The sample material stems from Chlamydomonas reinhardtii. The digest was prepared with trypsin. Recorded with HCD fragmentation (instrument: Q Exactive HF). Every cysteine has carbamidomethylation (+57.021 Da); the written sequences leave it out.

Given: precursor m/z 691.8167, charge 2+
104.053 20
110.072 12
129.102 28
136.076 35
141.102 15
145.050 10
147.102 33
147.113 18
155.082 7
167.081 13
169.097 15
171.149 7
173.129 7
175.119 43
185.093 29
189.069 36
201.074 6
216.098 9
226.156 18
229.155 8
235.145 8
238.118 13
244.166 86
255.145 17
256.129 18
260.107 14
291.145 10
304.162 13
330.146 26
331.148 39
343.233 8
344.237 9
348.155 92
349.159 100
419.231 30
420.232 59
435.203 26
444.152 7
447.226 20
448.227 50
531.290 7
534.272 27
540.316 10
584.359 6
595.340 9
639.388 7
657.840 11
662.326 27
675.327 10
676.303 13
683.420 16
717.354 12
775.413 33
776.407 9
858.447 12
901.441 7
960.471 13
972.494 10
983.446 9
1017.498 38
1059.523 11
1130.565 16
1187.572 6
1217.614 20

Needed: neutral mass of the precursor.
Subtract 1.00728 from the m/z and multiply the result by 2: 1381.619 Da.

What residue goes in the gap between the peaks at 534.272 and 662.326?
The spacing of 128.054 matches glutamine (Q), whose residue mass is 128.059.

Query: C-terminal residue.
The residue is arginine (R).

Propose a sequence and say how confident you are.
MGASNM(+15.99)LQVMER
Reliability: firm, 99%

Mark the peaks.
104.053 is imm M, 175.119 is y1, 189.069 is b2, 260.107 is b3, 304.162 is y2, 435.203 is y3, 444.152 is b5-NH3, 534.272 is y4, 662.326 is y5, 775.413 is y6, 858.447 is y7-CH4SO, 972.494 is y8-CH4SO, 1059.523 is y9-CH4SO, 1130.565 is y10-CH4SO